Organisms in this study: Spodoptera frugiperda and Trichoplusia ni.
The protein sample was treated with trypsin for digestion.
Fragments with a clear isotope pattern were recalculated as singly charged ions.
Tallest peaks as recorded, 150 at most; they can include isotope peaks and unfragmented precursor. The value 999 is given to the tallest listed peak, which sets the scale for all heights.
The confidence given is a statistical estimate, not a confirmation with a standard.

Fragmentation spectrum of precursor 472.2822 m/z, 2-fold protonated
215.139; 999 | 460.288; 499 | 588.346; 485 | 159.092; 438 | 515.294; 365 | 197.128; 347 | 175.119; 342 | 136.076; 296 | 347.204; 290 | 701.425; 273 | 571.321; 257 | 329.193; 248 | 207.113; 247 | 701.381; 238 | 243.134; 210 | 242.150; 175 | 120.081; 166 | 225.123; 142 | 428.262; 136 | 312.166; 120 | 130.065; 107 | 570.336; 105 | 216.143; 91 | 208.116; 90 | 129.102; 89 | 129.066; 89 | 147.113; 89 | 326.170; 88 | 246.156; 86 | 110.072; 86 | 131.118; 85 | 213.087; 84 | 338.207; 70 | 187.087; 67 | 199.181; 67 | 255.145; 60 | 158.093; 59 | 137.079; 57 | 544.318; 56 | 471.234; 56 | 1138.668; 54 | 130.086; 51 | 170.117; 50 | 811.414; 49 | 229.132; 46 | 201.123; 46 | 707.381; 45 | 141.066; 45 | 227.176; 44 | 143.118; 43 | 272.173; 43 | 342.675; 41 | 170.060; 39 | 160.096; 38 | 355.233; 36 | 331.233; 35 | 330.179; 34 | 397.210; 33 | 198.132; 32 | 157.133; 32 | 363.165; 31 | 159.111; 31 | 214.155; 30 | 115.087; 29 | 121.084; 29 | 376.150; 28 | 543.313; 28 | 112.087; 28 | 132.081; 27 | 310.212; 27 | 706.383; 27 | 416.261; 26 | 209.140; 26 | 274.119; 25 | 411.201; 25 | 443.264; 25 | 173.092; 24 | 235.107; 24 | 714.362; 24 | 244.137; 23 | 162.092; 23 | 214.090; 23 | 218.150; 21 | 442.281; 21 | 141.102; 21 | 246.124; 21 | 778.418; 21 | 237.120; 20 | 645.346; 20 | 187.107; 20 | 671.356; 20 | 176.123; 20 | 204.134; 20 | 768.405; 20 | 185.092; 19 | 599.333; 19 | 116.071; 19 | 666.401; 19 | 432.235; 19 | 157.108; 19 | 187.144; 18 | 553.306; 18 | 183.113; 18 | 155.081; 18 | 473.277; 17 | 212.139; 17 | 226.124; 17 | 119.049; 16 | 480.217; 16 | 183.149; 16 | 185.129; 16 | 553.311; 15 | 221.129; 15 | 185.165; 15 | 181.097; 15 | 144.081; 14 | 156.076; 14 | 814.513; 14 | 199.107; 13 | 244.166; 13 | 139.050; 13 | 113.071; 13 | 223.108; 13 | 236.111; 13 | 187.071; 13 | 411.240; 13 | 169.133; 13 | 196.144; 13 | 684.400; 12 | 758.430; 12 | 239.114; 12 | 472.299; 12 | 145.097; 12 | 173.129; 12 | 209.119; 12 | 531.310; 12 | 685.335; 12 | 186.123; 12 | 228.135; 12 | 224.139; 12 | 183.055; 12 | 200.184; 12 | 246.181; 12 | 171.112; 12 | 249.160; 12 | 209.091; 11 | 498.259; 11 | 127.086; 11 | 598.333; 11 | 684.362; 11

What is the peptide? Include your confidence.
{"ELLQLTAR": "almost certain, 99%"}

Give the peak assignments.
immonium R-NH3 at 112.087, internal-TA-CO at 145.097, internal-TA-H2O at 155.081, y1-H2O at 157.108, y1-NH3 at 158.093, internal-TA at 173.092, y1 at 175.119, y1 isotope at 176.123, internal-LL-CO at 199.181, internal-LL-CO isotope at 200.184, internal-LQ-CO at 214.155, a2 at 215.139, a2 isotope at 216.143, b2-H2O at 225.123, b2-H2O isotope at 226.124, internal-LL at 227.176, y2-NH3 at 229.132, internal-LQ at 242.150, b2 at 243.134, b2 isotope at 244.137, y2 at 246.156, y3-H2O at 329.193, y3-NH3 at 330.179, b3-H2O at 338.207, y3 at 347.204, internal-LLQ at 355.233, y4-H2O at 442.281, y4-NH3 at 443.264, y4 at 460.288, y5-H2O at 570.336, y5-NH3 at 571.321, y5 at 588.346, y6-NH3 at 684.400, y6 at 701.425, y7 at 814.513